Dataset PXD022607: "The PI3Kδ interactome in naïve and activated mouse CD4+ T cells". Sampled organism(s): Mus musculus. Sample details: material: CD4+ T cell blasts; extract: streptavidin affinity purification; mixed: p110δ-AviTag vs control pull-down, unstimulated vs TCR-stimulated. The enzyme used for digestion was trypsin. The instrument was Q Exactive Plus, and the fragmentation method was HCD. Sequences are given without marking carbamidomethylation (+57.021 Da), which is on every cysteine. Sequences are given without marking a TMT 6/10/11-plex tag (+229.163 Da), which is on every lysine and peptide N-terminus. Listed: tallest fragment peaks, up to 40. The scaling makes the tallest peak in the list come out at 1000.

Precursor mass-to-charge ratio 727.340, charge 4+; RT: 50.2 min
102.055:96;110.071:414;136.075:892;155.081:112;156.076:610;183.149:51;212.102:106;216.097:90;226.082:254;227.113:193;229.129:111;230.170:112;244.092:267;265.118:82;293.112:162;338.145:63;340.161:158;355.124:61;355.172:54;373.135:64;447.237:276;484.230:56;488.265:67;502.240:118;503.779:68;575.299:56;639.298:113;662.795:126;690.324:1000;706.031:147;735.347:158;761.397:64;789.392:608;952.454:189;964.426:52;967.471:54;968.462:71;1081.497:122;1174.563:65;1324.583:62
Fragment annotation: 156.076 (y1), 227.113 (y2), 355.172 (y3), 502.240 (y4), 639.298 (y5), 967.471 (y8), 735.347 (y13++), 488.265 (b3), 575.299 (b4), 690.324 (b5), 789.392 (b6), 952.454 (b7), 1081.497 (b8), 1324.583 (b10), 338.145 (y3-NH3), 484.230 (y4-H2O), 761.397 (a6), 155.081 (internal-PG), 212.102 (internal-PGG), 216.097 (internal-TN), 226.082 (internal-EN-H2O), 244.092 (internal-EN), 265.118 (internal-YT), 293.112 (internal-YE), 340.161 (internal-PGGQ), 355.124 (internal-ENE-H2O), 373.135 (internal-ENE), 102.055 (imm. E), 110.071 (imm. H), 136.075 (imm. Y), 230.170 (tag ion)
Peptide call: SGNSDVYENEIPGGQYTNLHFQAH, firm, 99%
Elemental formula: C124[13C]4H185N34[15N]O43; Share of listed intensity explained: 87%; Bond coverage: 14 of 23; Precursor neutral mass: 2905.331 Da; Cleavage: one end was not made by the enzyme; Order not fixed by the main ion series: S1-N3, N9-E10, P12-Y16, T17-L19